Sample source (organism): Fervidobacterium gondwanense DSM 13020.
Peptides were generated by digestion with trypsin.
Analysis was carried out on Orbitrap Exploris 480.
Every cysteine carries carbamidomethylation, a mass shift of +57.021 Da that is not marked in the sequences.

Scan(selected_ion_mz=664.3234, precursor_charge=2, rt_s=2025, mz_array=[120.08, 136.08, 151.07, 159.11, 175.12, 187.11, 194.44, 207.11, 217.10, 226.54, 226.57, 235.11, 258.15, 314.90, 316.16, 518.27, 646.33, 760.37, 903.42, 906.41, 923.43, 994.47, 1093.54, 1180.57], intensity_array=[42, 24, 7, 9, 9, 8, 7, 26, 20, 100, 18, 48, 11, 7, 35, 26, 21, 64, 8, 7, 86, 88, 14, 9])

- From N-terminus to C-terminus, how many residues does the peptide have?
  Number of residues: 12.

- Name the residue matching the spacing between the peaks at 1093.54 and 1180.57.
  The step is 87.03; serine (S) has residue mass 87.03 and matches it.

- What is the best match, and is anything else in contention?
  * FSVAYNQGNTAR, 99%

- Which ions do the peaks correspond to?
  * 120.08 = immonium F
* 136.08 = immonium Y
* 159.11 = internal SV-CO
* 175.12 = y1
* 187.11 = internal SV
* 207.11 = a2
* 217.10 = b2-H2O
* 235.11 = b2
* 258.15 = internal SVA
* 316.16 = b3-H2O
* 518.27 = y5
* 646.33 = y6
* 760.37 = y7
* 906.41 = y8-NH3
* 923.43 = y8
* 994.47 = y9
* 1093.54 = y10
* 1180.57 = y11

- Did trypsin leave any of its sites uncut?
  No site was missed.

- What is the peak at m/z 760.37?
  The peak at m/z 760.37 is assigned to y7, which represents the last 7 residues (NQGNTAR), charge 1+.

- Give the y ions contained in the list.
  y1, y5, y6, y7, y8, y9, y10 and y11.

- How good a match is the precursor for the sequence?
  The calculated value is m/z 664.3231, and the resulting error is +0.4 ppm.